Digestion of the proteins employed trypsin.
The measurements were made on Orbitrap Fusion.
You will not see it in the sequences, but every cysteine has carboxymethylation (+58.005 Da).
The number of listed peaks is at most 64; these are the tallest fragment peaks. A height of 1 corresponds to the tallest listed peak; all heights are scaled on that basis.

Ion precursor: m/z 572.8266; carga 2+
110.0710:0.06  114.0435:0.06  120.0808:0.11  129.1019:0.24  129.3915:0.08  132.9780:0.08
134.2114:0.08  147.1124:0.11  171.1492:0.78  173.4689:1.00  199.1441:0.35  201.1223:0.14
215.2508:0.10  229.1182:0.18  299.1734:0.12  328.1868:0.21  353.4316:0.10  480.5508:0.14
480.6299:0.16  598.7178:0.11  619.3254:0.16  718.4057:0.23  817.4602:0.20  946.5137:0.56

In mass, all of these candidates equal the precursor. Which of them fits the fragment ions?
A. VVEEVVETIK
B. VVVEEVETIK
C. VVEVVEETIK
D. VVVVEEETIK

C, that is, VVEVVEETIK. Count of matched b and y ions: 5 for A, 4 for B, 7 for C and 4 for D.

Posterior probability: 99%
Peak labels: 147.1124 y1 | 619.3254 y5 | 718.4057 y6 | 817.4602 y7 | 946.5137 y8 | 199.1441 b2 | 328.1868 b3 | 129.1019 y1-H2O | 171.1492 a2 | 201.1223 int(VE-CO) | 229.1182 int(VE)